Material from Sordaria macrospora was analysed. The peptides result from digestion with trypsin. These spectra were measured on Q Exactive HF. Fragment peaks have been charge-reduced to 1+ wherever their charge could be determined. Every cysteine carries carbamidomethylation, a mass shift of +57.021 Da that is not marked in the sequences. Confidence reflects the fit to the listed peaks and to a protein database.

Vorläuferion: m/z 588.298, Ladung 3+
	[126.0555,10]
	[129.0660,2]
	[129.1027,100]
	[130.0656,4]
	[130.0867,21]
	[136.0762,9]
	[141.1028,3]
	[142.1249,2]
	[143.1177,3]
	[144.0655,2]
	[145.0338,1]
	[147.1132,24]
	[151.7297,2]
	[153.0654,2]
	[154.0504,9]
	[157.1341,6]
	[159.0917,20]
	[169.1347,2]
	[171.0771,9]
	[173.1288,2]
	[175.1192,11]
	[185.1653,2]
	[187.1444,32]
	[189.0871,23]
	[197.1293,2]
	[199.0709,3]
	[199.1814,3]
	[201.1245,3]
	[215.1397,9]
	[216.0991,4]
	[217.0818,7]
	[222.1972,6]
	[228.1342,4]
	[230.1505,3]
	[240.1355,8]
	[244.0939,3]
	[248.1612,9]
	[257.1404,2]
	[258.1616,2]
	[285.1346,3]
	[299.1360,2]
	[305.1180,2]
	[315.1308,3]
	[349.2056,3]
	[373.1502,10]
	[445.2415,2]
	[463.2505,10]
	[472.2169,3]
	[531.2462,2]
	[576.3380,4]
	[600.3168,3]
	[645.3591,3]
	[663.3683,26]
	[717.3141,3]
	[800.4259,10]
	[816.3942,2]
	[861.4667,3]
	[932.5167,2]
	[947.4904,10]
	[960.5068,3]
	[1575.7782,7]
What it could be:
- SEKGEWVFHSIGGTTK, confident, 99%
Chemical formula: C79H119N21O25 | Share of listed intensity explained: 63% | Cleavages seen: 11 of 15 | Organism: Sordaria macrospora | Neutral mass: 1761.872 Da | Residues the ladder does not order: S1-E2, K3-E5
Annotated peaks: {"129.1027": "y1-H2O", "130.0867": "y1-NH3", "147.1132": "y1", "159.0917": "W immonium", "189.0871": "a2", "199.0709": "b2-H2O", "216.0991": "GGT internal", "217.0818": "b2", "228.1342": "IGG internal", "230.1505": "y2-H2O", "248.1612": "y2", "349.2056": "y3", "373.1502": "GEW internal", "445.2415": "y5-H2O", "463.2505": "y5", "472.2169": "GEWV internal", "531.2462": "b5", "576.3380": "y6", "645.3591": "y7-H2O", "663.3683": "y7", "717.3141": "b6", "800.4259": "y8", "816.3942": "b7", "947.4904": "y9"}